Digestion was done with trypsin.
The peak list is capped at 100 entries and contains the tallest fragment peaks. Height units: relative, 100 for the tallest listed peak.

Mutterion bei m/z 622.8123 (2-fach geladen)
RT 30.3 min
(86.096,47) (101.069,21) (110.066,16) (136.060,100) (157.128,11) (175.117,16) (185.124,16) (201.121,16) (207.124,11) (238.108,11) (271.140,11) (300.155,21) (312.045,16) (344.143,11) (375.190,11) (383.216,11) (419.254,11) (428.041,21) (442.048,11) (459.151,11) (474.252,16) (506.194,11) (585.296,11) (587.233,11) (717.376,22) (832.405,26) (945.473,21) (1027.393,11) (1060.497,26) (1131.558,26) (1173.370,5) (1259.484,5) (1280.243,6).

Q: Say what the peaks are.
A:
* 175.117 = y1 +R
* 375.190 = y3 +AE
* 474.252 = y4 +V
* 717.376 = y6 +NE
* 832.405 = y7 +D
* 945.473 = y8 +L
* 1060.497 = y9 +D
* 1131.558 = y10 +A
* 185.124 = b2 +IA
* 300.155 = b3 +D
* 585.296 = y5-H2O
* 157.128 = a2
* 344.143 = int. DLD
* 86.096 = immonium L/I

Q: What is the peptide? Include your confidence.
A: IADLDNEVAER, 0.99

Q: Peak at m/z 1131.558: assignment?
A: m/z 1131.558 is y10: the last 10 residues (ADLDNEVAER), charge 1+.

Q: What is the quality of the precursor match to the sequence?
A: The error is +4.5 ppm, given a calculated m/z of 622.8095.

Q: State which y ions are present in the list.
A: y1, y3, y4, y6, y7, y8, y9 and y10.